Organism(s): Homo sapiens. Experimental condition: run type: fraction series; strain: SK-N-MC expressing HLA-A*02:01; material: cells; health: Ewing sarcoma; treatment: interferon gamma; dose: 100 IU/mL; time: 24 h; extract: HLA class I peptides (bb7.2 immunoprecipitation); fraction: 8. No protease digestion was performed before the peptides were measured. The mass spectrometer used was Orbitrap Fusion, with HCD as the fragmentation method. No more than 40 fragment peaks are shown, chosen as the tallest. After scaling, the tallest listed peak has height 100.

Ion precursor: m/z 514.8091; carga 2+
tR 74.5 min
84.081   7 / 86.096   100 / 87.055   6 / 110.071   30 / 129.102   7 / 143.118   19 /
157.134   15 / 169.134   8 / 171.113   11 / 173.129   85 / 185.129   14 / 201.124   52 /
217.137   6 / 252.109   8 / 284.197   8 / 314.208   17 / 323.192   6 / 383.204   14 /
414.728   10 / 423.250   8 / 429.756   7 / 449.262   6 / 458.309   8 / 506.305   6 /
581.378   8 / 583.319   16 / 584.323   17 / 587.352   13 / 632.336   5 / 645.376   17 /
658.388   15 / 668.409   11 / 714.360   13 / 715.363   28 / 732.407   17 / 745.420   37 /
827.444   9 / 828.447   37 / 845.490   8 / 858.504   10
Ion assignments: y4 458.309, y5 587.352, y6 658.388, y7 745.420, y8 858.504, y8^2+ 429.756, b2 171.113, b3 284.197, b9^2+ 449.262, a2 143.118, immonium L/I 86.096
What it could be:
1. GLLSAEVARL (almost certain)
PTMs: none | Formula: C45H81N13O14 | Intensity explained: 33% | Cleavages seen: 6 of 9 | Source protein: Plectin (PLEC, Q15149) | Location: 3850-3859 | Precursor neutral mass: 1027.604 Da | Residues the ladder does not order: G1-L2, V7-R9
Probably co-isolated: SLLMSIHNI, charge 2, m/z 514.28; its peaks: b2 201.124, b3 314.208, y3 383.204, y5 583.319, y6 714.360, y7 827.444